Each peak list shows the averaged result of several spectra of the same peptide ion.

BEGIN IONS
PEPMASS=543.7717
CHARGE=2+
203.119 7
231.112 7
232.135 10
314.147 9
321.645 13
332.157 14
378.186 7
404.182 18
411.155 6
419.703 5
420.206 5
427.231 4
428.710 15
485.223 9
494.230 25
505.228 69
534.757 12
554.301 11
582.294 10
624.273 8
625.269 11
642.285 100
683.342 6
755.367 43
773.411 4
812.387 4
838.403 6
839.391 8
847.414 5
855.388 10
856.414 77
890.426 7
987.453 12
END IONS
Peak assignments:
y2+: 232.135
y4+: 404.182
y5+: 505.228
y6+: 642.285
y6++: 321.645
y7+: 755.367
y7++: 378.186
y8+: 856.414
y8++: 428.710
y9+: 987.453
y9++: 494.230
b2+: 231.112
b3+: 332.157
b5+: 582.294
b6+: 683.342
b8+: 855.388
y6-H2O+: 624.273
y8-H2O+: 838.403
y8-NH3+: 839.391
y8-H2O++: 419.703
y9-H2O++: 485.223
b3-H2O+: 314.147
b4-H2O+: 427.231
a2+: 203.119
a5+: 554.301
p-H2O++: 534.757
internal HTGD: 411.155
y8-H2O++ iso1: 420.206
Peptide matches: {"VMTLHTGDGR": "99%"}
Bonds covered: 7 of 9

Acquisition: The biological source of the sample is Zea mays. Fragment ions were generated by CID.